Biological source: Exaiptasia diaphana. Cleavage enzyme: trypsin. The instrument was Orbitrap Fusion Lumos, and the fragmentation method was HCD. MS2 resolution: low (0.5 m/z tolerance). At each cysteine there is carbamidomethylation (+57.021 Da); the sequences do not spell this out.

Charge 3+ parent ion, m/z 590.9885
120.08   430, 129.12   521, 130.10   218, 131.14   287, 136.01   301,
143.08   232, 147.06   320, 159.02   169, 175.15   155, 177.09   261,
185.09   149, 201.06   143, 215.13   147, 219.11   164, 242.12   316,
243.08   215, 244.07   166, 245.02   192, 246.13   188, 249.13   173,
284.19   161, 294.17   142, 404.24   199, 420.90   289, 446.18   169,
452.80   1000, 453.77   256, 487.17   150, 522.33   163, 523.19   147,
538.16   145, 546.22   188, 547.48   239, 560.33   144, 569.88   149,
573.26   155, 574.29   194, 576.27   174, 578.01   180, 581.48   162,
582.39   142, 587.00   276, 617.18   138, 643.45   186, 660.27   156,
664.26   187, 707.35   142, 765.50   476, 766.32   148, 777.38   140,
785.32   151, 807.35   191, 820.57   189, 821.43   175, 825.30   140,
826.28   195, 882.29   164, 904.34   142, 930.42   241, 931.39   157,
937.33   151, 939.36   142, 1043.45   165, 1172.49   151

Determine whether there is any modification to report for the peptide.
None to report.

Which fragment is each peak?
129.12 y1-H2O | 147.06 y1 | 242.12 b2 | 246.13 y2 | 446.18 y4 | 522.33 y9^2 | 574.29 y5 | 587.00 y10^2 | 643.45 y11^2 | 765.50 y13^2 | 930.42 y8 | 931.39 y8 M+1

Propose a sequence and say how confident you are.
{"LQDEIEIENLKAEVK": "99%"}

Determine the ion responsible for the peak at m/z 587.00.
The peak at m/z 587.00 is y10^2: the last 10 residues (EIENLKAEVK), charge 2+.

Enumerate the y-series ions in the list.
y1, y2, y4, y5, y8, y9, y10, y11 and y13.